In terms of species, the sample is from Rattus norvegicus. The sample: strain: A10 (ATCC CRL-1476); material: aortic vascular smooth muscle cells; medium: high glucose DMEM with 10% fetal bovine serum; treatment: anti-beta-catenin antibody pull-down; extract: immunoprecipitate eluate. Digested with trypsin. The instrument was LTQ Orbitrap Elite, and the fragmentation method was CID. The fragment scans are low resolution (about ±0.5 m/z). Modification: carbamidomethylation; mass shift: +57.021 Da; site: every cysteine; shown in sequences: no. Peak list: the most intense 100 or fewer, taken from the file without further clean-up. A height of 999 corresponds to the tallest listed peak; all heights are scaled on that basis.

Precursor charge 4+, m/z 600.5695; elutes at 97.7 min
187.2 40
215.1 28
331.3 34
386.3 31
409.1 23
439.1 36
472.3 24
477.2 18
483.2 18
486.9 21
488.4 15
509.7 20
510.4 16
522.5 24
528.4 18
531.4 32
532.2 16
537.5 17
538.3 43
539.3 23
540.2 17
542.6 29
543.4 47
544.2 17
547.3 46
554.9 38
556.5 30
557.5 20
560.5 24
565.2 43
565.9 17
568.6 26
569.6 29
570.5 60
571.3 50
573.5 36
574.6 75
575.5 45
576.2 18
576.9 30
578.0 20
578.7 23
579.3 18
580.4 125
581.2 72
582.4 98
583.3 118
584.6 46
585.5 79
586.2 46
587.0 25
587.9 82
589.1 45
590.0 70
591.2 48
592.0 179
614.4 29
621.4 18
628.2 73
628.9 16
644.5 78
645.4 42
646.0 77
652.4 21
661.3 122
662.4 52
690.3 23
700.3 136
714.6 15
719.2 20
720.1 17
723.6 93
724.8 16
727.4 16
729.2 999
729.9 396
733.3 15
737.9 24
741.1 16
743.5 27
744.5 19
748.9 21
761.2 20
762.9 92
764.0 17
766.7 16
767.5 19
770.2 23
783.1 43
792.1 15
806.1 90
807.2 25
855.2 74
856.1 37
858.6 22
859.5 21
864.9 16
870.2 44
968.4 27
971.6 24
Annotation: none made
Peptide: unassigned